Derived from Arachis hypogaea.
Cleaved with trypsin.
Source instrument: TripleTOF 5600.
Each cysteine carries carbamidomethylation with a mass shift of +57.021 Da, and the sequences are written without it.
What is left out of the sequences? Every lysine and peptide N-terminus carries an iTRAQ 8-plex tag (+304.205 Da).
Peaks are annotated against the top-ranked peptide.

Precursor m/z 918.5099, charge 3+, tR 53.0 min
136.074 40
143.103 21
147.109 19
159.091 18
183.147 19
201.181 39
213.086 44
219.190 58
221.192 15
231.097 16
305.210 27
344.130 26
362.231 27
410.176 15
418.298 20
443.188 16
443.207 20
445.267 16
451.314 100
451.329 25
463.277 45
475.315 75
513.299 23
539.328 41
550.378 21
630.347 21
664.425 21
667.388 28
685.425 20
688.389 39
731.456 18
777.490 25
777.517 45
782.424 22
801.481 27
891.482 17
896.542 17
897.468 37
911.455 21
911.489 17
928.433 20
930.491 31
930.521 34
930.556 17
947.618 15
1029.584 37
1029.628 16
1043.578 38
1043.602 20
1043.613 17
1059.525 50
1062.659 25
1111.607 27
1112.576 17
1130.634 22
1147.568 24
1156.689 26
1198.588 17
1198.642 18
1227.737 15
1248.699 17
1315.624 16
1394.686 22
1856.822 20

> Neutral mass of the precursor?
Neutral mass = 3 × (m/z − 1.00728) = 2752.508 Da.

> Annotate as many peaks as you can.
y1 +K at 451.314 | y3 +TD at 667.388 | y4 +D at 782.424 | y5 +E at 911.455 | y8 +SSL at 1198.588 | b1 +G at 362.231 | b2 +L at 475.315 | b7 at 1043.602 | b8 +I at 1156.689 | b9 +A at 1227.737 | b6-H2O at 896.542 | tag ion at 305.210

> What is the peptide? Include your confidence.
GLPIQTEIASLQSSLEDTDK 98%
Likely co-fragmented peptide: GTPQIEVTFEVDANGILNVK/3 at m/z 918.18, with b2 at 463.277 | y3 at 664.425 | b4 at 688.389 | y6 at 947.618 | b7 at 1029.584 | b8 at 1130.634